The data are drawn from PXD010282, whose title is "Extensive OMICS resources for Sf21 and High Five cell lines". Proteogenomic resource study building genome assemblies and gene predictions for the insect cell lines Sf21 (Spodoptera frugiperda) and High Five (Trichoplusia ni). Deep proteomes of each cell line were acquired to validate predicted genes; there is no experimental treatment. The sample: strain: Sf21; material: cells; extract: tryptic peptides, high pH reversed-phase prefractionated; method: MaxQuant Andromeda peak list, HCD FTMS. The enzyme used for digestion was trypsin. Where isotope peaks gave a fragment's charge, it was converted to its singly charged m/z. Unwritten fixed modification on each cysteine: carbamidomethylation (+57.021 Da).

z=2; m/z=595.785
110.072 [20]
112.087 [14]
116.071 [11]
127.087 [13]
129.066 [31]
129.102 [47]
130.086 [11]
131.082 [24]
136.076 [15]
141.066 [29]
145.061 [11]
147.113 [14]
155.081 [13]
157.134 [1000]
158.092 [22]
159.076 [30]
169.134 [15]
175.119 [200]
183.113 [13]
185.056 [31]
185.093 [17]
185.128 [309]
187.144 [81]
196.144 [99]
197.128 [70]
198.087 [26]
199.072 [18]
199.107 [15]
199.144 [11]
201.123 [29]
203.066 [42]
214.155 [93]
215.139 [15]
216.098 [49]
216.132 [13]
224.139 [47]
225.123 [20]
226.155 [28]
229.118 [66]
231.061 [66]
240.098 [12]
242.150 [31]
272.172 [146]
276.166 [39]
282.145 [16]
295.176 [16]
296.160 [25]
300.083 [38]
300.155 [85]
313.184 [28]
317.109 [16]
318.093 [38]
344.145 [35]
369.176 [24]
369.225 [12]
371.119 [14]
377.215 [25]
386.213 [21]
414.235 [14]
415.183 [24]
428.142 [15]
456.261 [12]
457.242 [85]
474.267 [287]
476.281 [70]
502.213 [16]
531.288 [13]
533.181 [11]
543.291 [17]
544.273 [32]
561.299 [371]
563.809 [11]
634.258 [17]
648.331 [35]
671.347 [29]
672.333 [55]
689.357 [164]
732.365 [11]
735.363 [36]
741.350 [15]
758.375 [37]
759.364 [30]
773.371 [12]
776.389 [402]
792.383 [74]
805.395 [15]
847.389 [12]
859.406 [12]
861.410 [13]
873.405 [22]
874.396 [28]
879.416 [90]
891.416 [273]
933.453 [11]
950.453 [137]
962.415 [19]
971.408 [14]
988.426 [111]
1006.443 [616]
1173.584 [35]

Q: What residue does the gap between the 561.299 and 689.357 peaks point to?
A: Difference 128.058, in line with glutamine (Q) (residue mass 128.059).

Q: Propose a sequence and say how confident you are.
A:
  ALDDSQSPTTR: high, 99%

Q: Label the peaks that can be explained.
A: 157.134 [a2]; 1006.443 [y9]; 776.389 [y7]; 561.299 [y5]; 185.128 [b2]; 474.267 [y4]; 891.416 [y8]; 175.119 [y1]; 689.357 [y6]; 988.426 [y9-H2O]; 300.155 [b3]; 457.242 [y4-NH3]; 231.061 [internal DD]; 229.118 [internal LD]; 672.333 [y6-NH3]; 216.098 [internal SQ]; 203.066 [internal DS]; 276.166 [y2]; 318.093 [internal DDS]; 300.083 [internal DDS-H2O]; 758.375 [y7-H2O]; 344.145 [internal LDD]; 544.273 [y5-NH3]; 185.056 [internal DS-H2O]; 759.364 [y7-NH3]; 201.123 [internal LD-CO]; 671.347 [y6-H2O]; 874.396 [y8-NH3]; 198.087 [internal SQ-H2O]; 377.215 [y3]; 415.183 [b4]; 158.092 [y1-NH3]; 873.405 [y8-H2O]; 543.291 [y5-H2O]; 185.093 [internal SP]; 282.145 [b3-H2O]; 502.213 [b5]; 199.107 [internal PT]; 112.087 [immonium R-NH3]; 456.261 [y4-H2O]

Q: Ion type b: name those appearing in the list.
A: b2, b3, b4 and b5.

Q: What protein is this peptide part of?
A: Protein 4.1 homolog isoform X1 (LOC118277426, A0A9R0DGM8, Spodoptera frugiperda), residues 592 to 602; the same sequence is also encoded elsewhere (other genes: 1).